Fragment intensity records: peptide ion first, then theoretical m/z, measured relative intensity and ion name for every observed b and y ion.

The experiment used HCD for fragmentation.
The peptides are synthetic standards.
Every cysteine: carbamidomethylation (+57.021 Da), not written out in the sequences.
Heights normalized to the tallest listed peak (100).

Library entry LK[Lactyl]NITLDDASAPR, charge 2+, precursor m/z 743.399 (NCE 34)
- 175.119   16% [y1]
- 272.172   12% [y2]
- 314.207   56% [b2]
- 343.209   4% [y3]
- 428.250   43% [b3]
- 430.241   6% [y4]
- 501.278   28% [y5]
- 541.334   6% [b4]
- 616.305   24% [y6]
- 731.332   24% [y7]
- 844.416   28% [y8]
- 945.464   83% [y9]
- 1058.548   32% [y10]
- 1172.591   100% [y11]

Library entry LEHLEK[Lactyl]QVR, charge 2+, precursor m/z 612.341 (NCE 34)
- 175.119   19% [y1]
- 243.134   6% [b2]
- 247.142   1% [b4(2+)]
- 274.187   5% [y2]
- 380.193   42% [b3]
- 402.246   9% [y3]
- 422.748   1% [y6(2+)]
- 491.277   100% [y7(2+)]
- 493.277   5% [b4]
- 555.799   8% [y8(2+)]
- 602.362   27% [y4]
- 622.320   6% [b5]
- 731.405   79% [y5]
- 822.436   2% [b6]
- 844.489   96% [y6]
- 950.494   10% [b7]
- 981.548   35% [y7]
- 1049.563   1% [b8]
- 1110.590   3% [y8]

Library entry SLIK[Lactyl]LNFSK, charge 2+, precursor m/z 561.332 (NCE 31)
- 147.113   100% [y1]
- 201.123   64% [b2]
- 234.145   19% [y2]
- 314.207   20% [b3]
- 371.229   1% [b6(2+)]
- 381.213   8% [y3]
- 404.732   3% [y6(2+)]
- 461.274   21% [y7(2+)]
- 495.256   21% [y4]
- 514.324   11% [b4]
- 517.816   2% [y8(2+)]
- 608.340   33% [y5]
- 627.408   10% [b5]
- 741.451   1% [b6]
- 808.456   62% [y6]
- 921.540   44% [y7]
- 1034.625   1% [y8]

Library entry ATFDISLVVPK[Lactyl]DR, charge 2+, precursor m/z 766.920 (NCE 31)
- 173.092   51% [b2]
- 175.119   41% [y1]
- 290.146   2% [y2]
- 435.187   48% [b4]
- 490.262   2% [y3]
- 587.315   100% [y4]
- 635.304   10% [b6]
- 686.383   59% [y5]
- 785.452   59% [y6]
- 898.536   16% [y7]
- 985.568   59% [y8]
- 1098.652   6% [y9]
- 1213.679   1% [y10]
- 1461.795   1% [y12]

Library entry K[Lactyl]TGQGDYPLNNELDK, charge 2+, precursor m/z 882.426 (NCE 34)
- 147.113   14% [y1]
- 262.140   16% [y2]
- 302.171   31% [b2]
- 359.193   13% [b3]
- 375.224   15% [y3]
- 487.251   10% [b4]
- 504.266   8% [y4]
- 544.273   3% [b5]
- 553.280   3% [y9(2+)]
- 618.309   18% [y5]
- 659.299   6% [b6]
- 732.352   30% [y6]
- 845.436   7% [y7]
- 942.489   100% [y8]
- 1105.552   31% [y9]
- 1220.579   8% [y10]
- 1260.585   4% [b11]
- 1277.601   36% [y11]
- 1462.681   17% [y13]
- 1563.729   8% [y14]

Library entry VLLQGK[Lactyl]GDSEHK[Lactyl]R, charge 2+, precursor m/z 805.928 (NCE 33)
- 175.119   14% [y1]
- 213.160   74% [b2]
- 326.244   14% [b3]
- 375.235   16% [y2]
- 450.712   2% [y7(2+)]
- 454.302   4% [b4]
- 511.324   4% [b5]
- 512.294   16% [y3]
- 550.770   3% [y8(2+)]
- 579.281   14% [y9(2+)]
- 641.337   6% [y4]
- 643.310   13% [y10(2+)]
- 699.852   27% [y11(2+)]
- 728.369   38% [y5]
- 756.394   7% [y12(2+)]
- 843.396   8% [y6]
- 900.417   74% [y7]
- 1100.533   21% [y8]
- 1157.555   100% [y9]
- 1236.622   3% [b11]
- 1285.613   35% [y10]
- 1398.697   22% [y11]

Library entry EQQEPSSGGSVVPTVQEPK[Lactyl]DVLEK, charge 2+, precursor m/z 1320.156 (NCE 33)
- 147.113   6% [y1]
- 258.108   35% [b2]
- 386.167   15% [b3]
- 389.239   12% [y3]
- 488.308   11% [y4]
- 515.210   9% [b4]
- 603.335   9% [y5]
- 900.504   80% [y7]
- 1029.546   17% [y8]
- 1157.605   10% [y9]
- 1185.538   11% [b12]
- 1256.673   6% [y10]
- 1454.774   100% [y12]
- 1553.842   17% [y13]

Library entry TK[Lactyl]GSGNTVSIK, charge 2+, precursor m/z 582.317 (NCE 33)
- 147.113   11% [y1]
- 260.197   7% [y2]
- 274.176   2% [y5(2+)]
- 302.171   19% [b2]
- 347.229   18% [y3]
- 359.193   6% [b3]
- 446.225   1% [b4]
- 446.297   5% [y4]
- 452.722   1% [b9(2+)]
- 509.264   1% [b10(2+)]
- 531.793   9% [y10(2+)]
- 547.345   3% [y5]
- 617.289   1% [b6]
- 661.388   2% [y6]
- 718.337   2% [b7]
- 718.409   8% [y7]
- 805.441   13% [y8]
- 862.463   100% [y9]
- 1017.521   1% [b10]
- 1062.579   3% [y10]

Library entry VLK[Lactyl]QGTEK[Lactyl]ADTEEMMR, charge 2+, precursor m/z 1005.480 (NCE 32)
- 175.119   34% [y1]
- 213.160   18% [b2]
- 306.159   10% [y2]
- 413.276   100% [b3]
- 437.200   18% [y3]
- 541.334   14% [b4]
- 566.242   12% [y4]
- 598.356   5% [b5]
- 656.281   3% [y10(2+)]
- 658.341   1% [b11(2+)]
- 695.285   10% [y5]
- 699.404   6% [b6]
- 735.316   1% [y12(2+)]
- 796.333   45% [y6]
- 799.345   30% [y13(2+)]
- 828.446   2% [b7]
- 899.403   43% [y14(2+)]
- 911.360   49% [y7]
- 982.397   48% [y8]
- 1028.562   6% [b8]
- 1099.599   4% [b9]
- 1182.513   30% [y9]
- 1214.626   4% [b10]
- 1311.556   13% [y10]
- 1412.603   17% [y11]
- 1469.625   84% [y12]
- 1597.683   30% [y13]
- 1797.799   2% [y14]
- 1910.883   2% [y15]

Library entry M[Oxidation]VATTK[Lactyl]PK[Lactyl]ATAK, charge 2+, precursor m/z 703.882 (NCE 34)
- 147.113   6% [y1]
- 218.150   4% [y2]
- 247.111   48% [b2]
- 318.148   36% [b3]
- 319.198   6% [y3]
- 390.235   10% [y4]
- 419.196   5% [b4]
- 687.404   100% [y6]
- 887.520   19% [y7]
- 988.567   21% [y8]
- 1089.615   39% [y9]
- 1160.652   67% [y10]
- 1259.721   4% [y11]

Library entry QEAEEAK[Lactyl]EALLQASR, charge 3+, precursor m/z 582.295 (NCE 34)
- 175.119   19% [y1]
- 231.127   1% [y4(2+)]
- 258.108   9% [b2]
- 262.151   15% [y2]
- 287.669   3% [y5(2+)]
- 329.146   11% [b3]
- 333.188   34% [y3]
- 344.211   1% [y6(2+)]
- 429.696   12% [b7(2+)]
- 458.188   9% [b4]
- 461.247   75% [y4]
- 494.217   7% [b8(2+)]
- 529.735   1% [b9(2+)]
- 574.331   100% [y5]
- 587.231   12% [b5]
- 658.268   23% [b6]
- 687.415   70% [y6]
- 758.452   70% [y7]
- 858.384   11% [b7]
- 887.495   54% [y8]
- 987.427   9% [b8]
- 1058.464   9% [b9]
- 1087.611   3% [y9]
- 1171.548   2% [b10]

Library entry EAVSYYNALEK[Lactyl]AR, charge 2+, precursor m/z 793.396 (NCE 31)
- 175.119   100% [y1]
- 201.087   63% [b2]
- 300.155   21% [b3]
- 387.187   22% [b4]
- 437.243   1% [y7(2+)]
- 446.272   11% [y3]
- 550.251   3% [b5]
- 575.315   11% [y4]
- 688.399   18% [y5]
- 759.436   20% [y6]
- 827.357   1% [b7]
- 873.479   34% [y7]
- 1036.542   31% [y8]
- 1199.605   14% [y9]
- 1286.638   30% [y10]
- 1340.637   2% [b11]
- 1385.706   11% [y11]